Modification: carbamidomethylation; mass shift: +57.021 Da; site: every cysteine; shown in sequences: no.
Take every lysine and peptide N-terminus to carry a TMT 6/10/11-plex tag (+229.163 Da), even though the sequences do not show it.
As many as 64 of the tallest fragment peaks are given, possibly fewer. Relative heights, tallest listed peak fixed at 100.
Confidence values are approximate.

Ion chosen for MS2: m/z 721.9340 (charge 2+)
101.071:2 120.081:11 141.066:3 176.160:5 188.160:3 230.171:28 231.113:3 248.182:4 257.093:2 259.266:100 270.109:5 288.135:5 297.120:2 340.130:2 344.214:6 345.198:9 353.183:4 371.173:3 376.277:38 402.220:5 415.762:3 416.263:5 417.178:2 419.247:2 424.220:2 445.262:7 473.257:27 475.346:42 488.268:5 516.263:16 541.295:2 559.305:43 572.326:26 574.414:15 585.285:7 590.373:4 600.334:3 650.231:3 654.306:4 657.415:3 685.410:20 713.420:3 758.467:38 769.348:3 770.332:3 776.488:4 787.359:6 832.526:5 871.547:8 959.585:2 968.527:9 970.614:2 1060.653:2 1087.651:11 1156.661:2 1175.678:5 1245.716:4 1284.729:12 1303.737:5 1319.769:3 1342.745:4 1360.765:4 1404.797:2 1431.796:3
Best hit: NEVLPADVK
Assignment confidence: high
Mods: only the fixed ones
Chemical formula: C59[13C]8H113N13[15N]2O19
Monoisotopic mass: 1441.8546 Da
Precursor error: -0.8 ppm
Matched intensity: 42%
Backbone bonds with an ion: 7 of 8
Precursor neutral mass: 1441.853 Da
Order not fixed by the main ion series: P5-A6
Ions assigned: 376.28 (y1); 475.35 (y2); 590.37 (y3); 758.47 (y5); 871.55 (y6); 970.61 (y7); 344.21 (b1); 473.26 (b2); 572.33 (b3); 685.41 (b4); 968.53 (b7); 445.26 (a2); 657.42 (a4); 713.42 (prec-NH3²⁺); 230.17 (intact tag)

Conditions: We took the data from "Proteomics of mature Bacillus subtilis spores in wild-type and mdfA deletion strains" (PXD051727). Material from Bacillus subtilis PY79 was analysed. The sample: strain: PY79; material: mature spores; extract: high pH reversed-phase peptide fraction; fraction: 3. The protease used was trypsin. Acquisition was done on Orbitrap Fusion.